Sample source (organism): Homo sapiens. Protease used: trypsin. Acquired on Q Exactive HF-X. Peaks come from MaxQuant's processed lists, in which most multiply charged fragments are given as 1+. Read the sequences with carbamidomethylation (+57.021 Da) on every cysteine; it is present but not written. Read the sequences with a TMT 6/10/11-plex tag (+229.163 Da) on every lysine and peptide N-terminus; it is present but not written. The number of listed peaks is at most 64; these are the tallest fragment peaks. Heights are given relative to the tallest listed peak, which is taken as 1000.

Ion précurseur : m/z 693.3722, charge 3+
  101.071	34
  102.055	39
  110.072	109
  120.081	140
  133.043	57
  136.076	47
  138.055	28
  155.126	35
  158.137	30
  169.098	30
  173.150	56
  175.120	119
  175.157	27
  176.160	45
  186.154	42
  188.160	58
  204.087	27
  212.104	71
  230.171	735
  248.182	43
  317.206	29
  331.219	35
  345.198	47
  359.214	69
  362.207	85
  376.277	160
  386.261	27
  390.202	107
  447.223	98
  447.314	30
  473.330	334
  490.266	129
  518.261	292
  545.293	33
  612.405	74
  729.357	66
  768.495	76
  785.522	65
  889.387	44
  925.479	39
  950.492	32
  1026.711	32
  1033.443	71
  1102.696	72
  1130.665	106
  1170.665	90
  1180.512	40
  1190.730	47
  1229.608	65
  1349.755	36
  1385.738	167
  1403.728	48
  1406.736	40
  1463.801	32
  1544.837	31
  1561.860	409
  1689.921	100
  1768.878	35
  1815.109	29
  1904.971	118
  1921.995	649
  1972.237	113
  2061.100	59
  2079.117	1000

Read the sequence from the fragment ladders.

The 3+ precursor ion, m/z 693.3722, has neutral mass 2077.095 Da.

Take water plus a proton (19.018) as the start and read the y series from the C-terminus:
y1 376.277: +357.259 = K(+229.16)
y2 473.330: +97.053 = P
y ion 785.522: +312.192 = possibly R + R
y ion 1102.696: +317.174 = a gap, not read here
y ion 1349.755: +247.059 = a gap that fits C(+57.02) + S (order open)
y ion 1463.801: +114.046 = N
Mass difference, last y ion to MH+: 614.30 = a gap, not read here

b series | from N-terminus | start H+ (1.007):
b1 390.202: +389.195 = C(+57.02) with the terminal +229.16
b2 447.223: +57.021 = G
b3 518.261: +71.038 = A
b5 729.357: +211.096 = a gap that fits N + P (order open)
b6 889.387: +160.030 = C(+57.02)
b8 1033.443: +144.056 = a gap that fits G + S (order open)
b9 1180.512: +147.069 = F

Between the cleavages of b 518.261 and y 1463.801, by the precursor mass: 97.05 = P
Between the cleavages of b 889.387 and y 1102.696, by the precursor mass: 87.03 = S
Between the cleavages of b 1033.443 and y 1102.696, by the precursor mass: 57.03 = G
Between the cleavages of b 1180.512 and y 785.522, by the precursor mass: 113.08 = L/I

Together the steps give CGAPNCSGFL<312.192>PK, with each open stretch written as its mass. Mass does not tell L from I, so L stands for either.

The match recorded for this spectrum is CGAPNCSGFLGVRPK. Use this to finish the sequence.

The gap of 312.192 is GVR, calculated 312.191.
Peptide mass: 2077.097 Da (calculated).

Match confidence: high, 99%
Identified fragments: 120.08 imm(F), 133.04 imm(C(cam)), 230.17 intact tag, 362.21 a1, 376.28 y1, 390.20 b1, 447.22 b2, 473.33 y2, 490.27 a3, 518.26 b3, 612.41 y3-NH3, 729.36 b5, 768.50 y5-NH3, 785.52 y5, 889.39 b6, 1033.44 b8, 1102.70 y8, 1180.51 b9, 1349.76 y10, 1463.80 y11